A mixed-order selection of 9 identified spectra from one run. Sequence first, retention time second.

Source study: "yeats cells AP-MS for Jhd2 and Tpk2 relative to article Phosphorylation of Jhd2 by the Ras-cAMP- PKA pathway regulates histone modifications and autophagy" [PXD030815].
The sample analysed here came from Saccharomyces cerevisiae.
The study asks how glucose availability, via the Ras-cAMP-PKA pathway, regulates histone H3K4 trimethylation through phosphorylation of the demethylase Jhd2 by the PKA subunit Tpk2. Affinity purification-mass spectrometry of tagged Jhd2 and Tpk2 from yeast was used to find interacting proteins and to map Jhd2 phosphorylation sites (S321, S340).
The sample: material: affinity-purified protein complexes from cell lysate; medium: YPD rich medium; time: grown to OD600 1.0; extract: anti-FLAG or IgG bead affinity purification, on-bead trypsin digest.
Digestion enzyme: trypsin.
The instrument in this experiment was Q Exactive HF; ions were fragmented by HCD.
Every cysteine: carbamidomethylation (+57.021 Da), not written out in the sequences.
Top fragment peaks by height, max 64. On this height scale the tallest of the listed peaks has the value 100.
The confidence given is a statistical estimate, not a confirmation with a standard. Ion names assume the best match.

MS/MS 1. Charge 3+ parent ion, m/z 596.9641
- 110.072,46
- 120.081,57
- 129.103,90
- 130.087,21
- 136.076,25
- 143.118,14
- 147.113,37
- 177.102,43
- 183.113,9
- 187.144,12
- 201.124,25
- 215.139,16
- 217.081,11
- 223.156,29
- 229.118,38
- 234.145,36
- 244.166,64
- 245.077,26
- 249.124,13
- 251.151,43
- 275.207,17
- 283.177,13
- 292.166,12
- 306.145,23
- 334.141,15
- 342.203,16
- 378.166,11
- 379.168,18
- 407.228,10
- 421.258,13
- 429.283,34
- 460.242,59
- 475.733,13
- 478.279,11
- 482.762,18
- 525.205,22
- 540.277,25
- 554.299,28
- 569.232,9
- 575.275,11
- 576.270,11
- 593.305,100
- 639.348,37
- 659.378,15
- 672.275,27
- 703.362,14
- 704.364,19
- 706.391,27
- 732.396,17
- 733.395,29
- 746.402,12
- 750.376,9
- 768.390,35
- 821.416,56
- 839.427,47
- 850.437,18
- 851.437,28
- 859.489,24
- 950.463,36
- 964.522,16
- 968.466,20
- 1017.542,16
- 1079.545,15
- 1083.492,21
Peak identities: 147.113 y1+ +K, 275.207 y2+ +K, 639.348 y5+ +SNY, 768.390 y6+ +E, 839.427 y7+ +A, 968.466 y8+ +E, 1083.492 y9+ +D, 251.151 b2+ +HL, 421.258 b4+ +GL, 478.279 b5+ +G, 593.305 b6+ +D, 706.391 b7+ +L, 821.416 b8+ +D, 950.463 b9+ +E, 475.733 b9++, 129.103 y1-H2O+, 130.087 y1-NH3+, 750.376 y6-H2O+, 223.156 a2+, 110.072 immonium H, 136.076 immonium Y
Peptide matches:
#1 HLGLGDLDEAESNYKK 0.99
Eluted at 18.5 min

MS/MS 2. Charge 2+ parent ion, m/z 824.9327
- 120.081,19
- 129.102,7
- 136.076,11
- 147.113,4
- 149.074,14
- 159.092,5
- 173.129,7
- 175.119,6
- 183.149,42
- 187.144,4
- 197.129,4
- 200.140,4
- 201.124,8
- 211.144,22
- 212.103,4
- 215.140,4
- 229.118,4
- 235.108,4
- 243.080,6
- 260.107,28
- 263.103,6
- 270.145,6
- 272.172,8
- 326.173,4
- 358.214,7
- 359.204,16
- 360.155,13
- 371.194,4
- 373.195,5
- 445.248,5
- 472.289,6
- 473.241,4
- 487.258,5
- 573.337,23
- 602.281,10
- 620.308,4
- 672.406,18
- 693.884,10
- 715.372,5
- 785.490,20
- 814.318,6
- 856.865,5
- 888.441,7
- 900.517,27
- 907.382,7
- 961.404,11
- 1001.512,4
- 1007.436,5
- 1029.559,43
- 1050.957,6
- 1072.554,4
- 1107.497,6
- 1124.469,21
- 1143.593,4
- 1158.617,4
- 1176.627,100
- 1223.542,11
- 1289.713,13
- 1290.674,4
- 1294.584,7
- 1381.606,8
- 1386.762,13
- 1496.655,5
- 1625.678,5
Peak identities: 175.119 y1+ +R, 272.172 y2+ +P, 359.204 y3+ +S, 472.289 y4+ +L, 573.337 y5+ +T, 672.406 y6+ +V, 785.490 y7+ +L, 900.517 y8+ +D, 1029.559 y9+ +E, 1176.627 y10+ +F, 1289.713 y11+ +I, 1386.762 y12+ +P, 693.884 y12++, 263.103 b2+ +FD, 360.155 b3+ +P, 473.241 b4+ +I, 620.308 b5+ +F, 1290.674 b11+, 1158.617 y10-H2O+, 235.108 a2+, 445.248 a4+, 173.129 VT-CO internal, 183.149 PI-CO internal, 187.144 TL-CO internal, 197.129 TL-H2O internal, 201.124 VT internal, 211.144 PI internal, 215.140 TL internal, 229.118 DL internal, 326.173 DPI internal, 358.214 PIF internal, 487.258 PIFE internal, 602.281 PIFED internal, 715.372 PIFEDL internal, 120.081 immonium F
Peptide matches:
#1 FDPIFEDLVTLSPR 0.99
Eluted at 55.9 min

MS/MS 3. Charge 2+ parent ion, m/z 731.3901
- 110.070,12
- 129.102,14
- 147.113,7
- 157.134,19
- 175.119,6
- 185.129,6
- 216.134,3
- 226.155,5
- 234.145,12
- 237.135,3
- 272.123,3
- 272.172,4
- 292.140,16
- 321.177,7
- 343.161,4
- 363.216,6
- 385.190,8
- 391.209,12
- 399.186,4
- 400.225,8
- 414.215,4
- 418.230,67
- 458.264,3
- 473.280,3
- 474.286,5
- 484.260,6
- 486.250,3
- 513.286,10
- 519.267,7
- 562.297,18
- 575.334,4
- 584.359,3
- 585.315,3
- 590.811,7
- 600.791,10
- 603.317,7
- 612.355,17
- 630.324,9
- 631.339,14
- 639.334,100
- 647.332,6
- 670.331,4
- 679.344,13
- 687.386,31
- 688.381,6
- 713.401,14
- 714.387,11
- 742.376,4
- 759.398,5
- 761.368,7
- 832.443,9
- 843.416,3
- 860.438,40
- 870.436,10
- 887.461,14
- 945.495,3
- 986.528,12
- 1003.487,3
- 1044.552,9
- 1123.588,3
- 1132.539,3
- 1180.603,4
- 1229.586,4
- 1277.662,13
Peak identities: 147.113 y1+ +K, 234.145 y2+ +S, 321.177 y3+ +S, 418.230 y4+ +P, 631.339 y7+ +GGV, 759.398 y8+ +Q, 887.461 y9+ +Q, 986.528 y10+ +V, 1123.588 y11+ +H, 562.297 y11++, 1180.603 y12+ +G, 590.811 y12++, 1277.662 y13+ +P, 639.334 y13++, 185.129 b2+ +AI, 575.334 b6+, 945.495 b10+, 1044.552 b11+ +V, 129.102 y1-H2O+, 216.134 y2-H2O+, 400.225 y4-H2O+, 742.376 y8-NH3+, 870.436 y9-NH3+, 630.324 y13-H2O++, 157.134 a2+, 237.135 HV internal, 272.123 PSS internal, 292.140 PGH internal, 391.209 PGHV internal, 519.267 PGHVQ internal, 110.070 immonium H
Peptide matches:
#1 AIPGHVQQGGVPSSK 0.90
Eluted at 7.2 min

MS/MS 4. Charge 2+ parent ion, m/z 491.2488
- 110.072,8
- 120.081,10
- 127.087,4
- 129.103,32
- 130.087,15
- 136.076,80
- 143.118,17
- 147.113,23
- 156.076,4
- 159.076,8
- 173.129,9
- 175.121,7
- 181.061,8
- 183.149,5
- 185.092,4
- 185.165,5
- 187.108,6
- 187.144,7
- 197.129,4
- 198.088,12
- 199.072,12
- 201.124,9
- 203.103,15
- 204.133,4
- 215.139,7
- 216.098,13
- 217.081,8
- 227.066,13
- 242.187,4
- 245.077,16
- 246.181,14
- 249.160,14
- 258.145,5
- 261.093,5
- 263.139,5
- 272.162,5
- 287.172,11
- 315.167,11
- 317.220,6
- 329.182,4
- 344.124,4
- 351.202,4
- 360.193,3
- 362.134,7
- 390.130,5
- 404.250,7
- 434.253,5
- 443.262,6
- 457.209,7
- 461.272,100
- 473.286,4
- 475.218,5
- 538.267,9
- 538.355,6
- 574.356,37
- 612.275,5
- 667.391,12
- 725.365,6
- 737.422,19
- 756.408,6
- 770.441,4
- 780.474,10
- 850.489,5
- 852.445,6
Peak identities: 147.113 y1+ +K, 246.181 y2+ +V, 317.220 y3+ +A, 404.250 y4+ +S, 461.272 y5+ +G, 574.356 y6+ +I, 737.422 y7+ +Y, 852.445 y8+ +D, 245.077 b2+ +ED, 129.103 y1-H2O+, 130.087 y1-NH3+, 443.262 y5-H2O+, 227.066 b2-H2O+, 390.130 b3-H2O+, 217.081 a2+, 159.076 SA internal, 198.088 GSA-H2O internal, 216.098 GSA internal, 258.145 IGS internal, 315.167 GSAV internal, 329.182 IGSA internal, 136.076 immonium Y
Peptide matches:
#1 EDYIGSAVK 0.99
Eluted at 12.7 min

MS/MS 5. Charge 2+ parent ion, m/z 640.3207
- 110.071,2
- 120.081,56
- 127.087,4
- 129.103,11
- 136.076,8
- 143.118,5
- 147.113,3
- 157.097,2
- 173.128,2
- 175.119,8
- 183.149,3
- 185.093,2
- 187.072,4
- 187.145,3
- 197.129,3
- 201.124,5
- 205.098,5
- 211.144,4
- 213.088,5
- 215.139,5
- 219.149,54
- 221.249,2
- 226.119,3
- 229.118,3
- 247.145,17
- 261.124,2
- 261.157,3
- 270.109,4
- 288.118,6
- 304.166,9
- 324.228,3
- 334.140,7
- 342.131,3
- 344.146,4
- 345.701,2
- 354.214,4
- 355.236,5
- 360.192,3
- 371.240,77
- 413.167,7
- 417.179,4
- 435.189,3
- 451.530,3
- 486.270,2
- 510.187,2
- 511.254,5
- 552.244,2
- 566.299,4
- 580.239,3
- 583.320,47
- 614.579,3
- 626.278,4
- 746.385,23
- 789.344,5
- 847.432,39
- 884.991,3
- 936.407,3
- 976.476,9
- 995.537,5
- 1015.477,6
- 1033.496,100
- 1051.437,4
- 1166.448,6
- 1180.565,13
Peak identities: 175.119 y1+ +R, 371.240 y3+ +PV, 486.270 y4+ +D, 583.320 y5+ +P, 746.385 y6+ +Y, 847.432 y7+ +T, 976.476 y8+ +E, 1033.496 y9+ +G, 1180.565 y10+ +F, 247.145 b2+ +VF, 304.166 b3+ +G, 354.214 y3-NH3+, 566.299 y5-NH3+, 1015.477 y9-H2O+, 219.149 a2+, 185.093 PD-CO internal, 187.072 GE internal, 197.129 PV internal, 205.098 FG internal, 213.088 PD internal, 261.124 YP internal, 270.109 GET-H2O internal, 288.118 GET internal, 334.140 FGE internal, 435.189 FGET internal, 120.081 immonium F, 136.076 immonium Y
Peptide matches:
#1 VFGETYPDPVR 0.99
Eluted at 22.7 min

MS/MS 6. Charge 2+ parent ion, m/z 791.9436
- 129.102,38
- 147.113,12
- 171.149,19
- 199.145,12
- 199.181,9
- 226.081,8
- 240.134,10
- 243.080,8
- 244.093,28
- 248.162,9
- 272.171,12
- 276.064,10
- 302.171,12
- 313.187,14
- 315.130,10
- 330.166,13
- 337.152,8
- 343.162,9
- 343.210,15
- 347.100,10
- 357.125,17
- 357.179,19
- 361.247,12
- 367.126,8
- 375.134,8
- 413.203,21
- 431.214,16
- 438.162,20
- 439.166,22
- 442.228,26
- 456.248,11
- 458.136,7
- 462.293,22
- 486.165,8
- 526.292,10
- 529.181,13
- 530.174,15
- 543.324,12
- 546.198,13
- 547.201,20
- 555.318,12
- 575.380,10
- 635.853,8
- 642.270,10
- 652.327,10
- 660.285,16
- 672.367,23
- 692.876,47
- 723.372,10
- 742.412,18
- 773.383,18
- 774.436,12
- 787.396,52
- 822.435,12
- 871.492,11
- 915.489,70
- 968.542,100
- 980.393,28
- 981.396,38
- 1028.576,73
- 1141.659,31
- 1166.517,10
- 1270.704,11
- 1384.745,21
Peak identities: 272.171 y2+ +PR, 343.210 y3+ +A, 543.324 y5+ +TV, 672.367 y6+ +E, 787.396 y7+ +D, 915.489 y8+ +K, 1028.576 y9+ +L, 1141.659 y10+ +L, 1270.704 y11+ +E, 635.853 y11++, 1384.745 y12+ +N, 692.876 y12++, 742.412 y13++ +V, 199.145 b2+ +VV, 313.187 b3+ +N, 442.228 b4+ +E, 555.318 b5+ +L, 171.149 a2+, 330.166 ETV internal, 343.162 VNE internal, 357.179 NEL internal, 456.248 VNEL internal
Peptide matches:
#1 VVNELLKDETVAPR 0.99
Eluted at 18.0 min

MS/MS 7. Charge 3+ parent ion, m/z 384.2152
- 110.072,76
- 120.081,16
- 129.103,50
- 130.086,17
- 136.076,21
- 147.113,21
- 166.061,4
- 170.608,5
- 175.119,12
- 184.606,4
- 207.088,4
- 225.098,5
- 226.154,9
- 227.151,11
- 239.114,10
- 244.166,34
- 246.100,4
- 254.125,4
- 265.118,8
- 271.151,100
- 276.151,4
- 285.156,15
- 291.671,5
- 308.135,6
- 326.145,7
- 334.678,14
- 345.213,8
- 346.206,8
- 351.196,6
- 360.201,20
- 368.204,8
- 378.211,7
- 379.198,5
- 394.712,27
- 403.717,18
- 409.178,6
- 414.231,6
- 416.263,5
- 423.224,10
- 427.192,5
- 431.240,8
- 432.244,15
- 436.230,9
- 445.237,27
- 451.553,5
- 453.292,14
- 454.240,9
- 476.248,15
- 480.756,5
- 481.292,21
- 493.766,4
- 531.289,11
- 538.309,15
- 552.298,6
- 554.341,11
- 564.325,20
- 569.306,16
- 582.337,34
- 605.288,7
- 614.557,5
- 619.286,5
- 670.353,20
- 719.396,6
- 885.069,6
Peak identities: 147.113 y1+ +K, 244.166 y2+ +P, 345.213 y3+ +T, 432.244 y4+ +S, 569.306 y5+ +H, 285.156 y5++, 670.353 y6+ +T, 271.151 b2+ +RN, 368.204 b3+ +P, 184.606 b3++, 481.292 b4+ +L, 582.337 b5+ +T, 291.671 b5++, 719.396 b6+ +H, 360.201 b6++, 403.717 b7++ +S, 454.240 b8++ +T, 129.103 y1-H2O+, 130.086 y1-NH3+, 226.154 y2-H2O+, 414.231 y4-H2O+, 276.151 y5-H2O++, 254.125 b2-NH3+, 564.325 b5-H2O+, 351.196 b6-H2O++, 394.712 b7-H2O++, 445.237 b8-H2O++, 493.766 b9-H2O++, 453.292 a4+, 554.341 a5+, 378.211 p-H2O+++, 207.088 HS-H2O internal, 225.098 HS internal, 239.114 TH internal, 308.135 THS-H2O internal, 326.145 THS internal, 427.192 THST internal, 110.072 immonium H
Peptide matches:
#1 RNPLTHSTPK 0.99
Eluted at 6.0 min

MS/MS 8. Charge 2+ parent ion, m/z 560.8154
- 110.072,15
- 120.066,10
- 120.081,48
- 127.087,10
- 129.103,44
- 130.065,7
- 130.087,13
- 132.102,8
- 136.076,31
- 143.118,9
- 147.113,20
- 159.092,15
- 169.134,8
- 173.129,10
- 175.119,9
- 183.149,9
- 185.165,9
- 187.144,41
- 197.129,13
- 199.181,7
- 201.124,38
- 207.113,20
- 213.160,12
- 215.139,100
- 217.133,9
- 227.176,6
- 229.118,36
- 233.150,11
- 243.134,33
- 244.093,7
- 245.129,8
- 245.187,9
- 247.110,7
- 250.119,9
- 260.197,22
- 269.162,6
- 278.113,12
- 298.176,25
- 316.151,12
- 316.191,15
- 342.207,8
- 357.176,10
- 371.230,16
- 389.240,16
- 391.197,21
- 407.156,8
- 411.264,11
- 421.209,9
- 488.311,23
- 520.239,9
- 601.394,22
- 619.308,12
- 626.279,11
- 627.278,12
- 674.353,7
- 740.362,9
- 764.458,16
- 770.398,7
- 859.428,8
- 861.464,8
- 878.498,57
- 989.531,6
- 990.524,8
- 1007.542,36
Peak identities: 147.113 y1+ +K, 260.197 y2+ +L, 389.240 y3+ +E, 488.311 y4+ +V, 601.394 y5+ +L, 764.458 y6+ +Y, 878.498 y7+ +N, 1007.542 y8+ +E, 243.134 b2+ +IE, 357.176 b3+ +N, 520.239 b4+ +Y, 129.103 y1-H2O+, 130.087 y1-NH3+, 371.230 y3-H2O+, 989.531 y8-H2O+, 990.524 y8-NH3+, 215.139 a2+, 185.165 LV-CO internal, 201.124 VE-CO internal, 213.160 LV internal, 229.118 VE internal, 244.093 EN internal, 250.119 NY-CO internal, 278.113 NY internal, 391.197 NYL internal, 407.156 ENY internal, 136.076 immonium Y
Peptide matches:
#1 IENYLVELK 0.99
Eluted at 30.1 min

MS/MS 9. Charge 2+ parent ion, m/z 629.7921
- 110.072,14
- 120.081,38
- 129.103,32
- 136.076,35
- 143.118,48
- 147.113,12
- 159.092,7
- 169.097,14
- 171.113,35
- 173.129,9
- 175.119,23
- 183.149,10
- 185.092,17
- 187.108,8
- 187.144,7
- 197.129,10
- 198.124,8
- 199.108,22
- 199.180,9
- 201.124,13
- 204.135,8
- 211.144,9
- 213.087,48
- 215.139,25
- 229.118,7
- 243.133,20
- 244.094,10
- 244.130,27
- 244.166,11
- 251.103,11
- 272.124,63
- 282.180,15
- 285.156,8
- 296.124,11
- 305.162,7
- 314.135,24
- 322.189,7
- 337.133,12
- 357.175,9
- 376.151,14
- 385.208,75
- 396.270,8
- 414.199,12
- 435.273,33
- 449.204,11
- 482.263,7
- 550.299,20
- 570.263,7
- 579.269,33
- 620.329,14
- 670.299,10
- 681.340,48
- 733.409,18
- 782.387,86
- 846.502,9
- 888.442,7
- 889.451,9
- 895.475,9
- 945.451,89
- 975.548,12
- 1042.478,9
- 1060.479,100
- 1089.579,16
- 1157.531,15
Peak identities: 175.119 y1+ +R, 322.189 y2+ +F, 435.273 y3+ +I, 550.299 y4+ +D, 681.340 y5+ +M, 782.387 y6+ +T, 945.451 y7+ +Y, 1060.479 y8+ +D, 1157.531 y9+ +P, 579.269 y9++, 199.108 b2+ +TP, 314.135 b3+ +D, 305.162 y2-NH3+, 1042.478 y8-H2O+, 570.263 y9-H2O++, 296.124 b3-H2O+, 171.113 a2+, 185.092 PD-CO internal, 201.124 DI-CO internal, 213.087 PD internal, 229.118 DI internal, 376.151 PDY internal, 120.081 immonium F, 136.076 immonium Y
Peptide matches:
#1 TPDYTMDIFR 0.99
Eluted at 37.8 min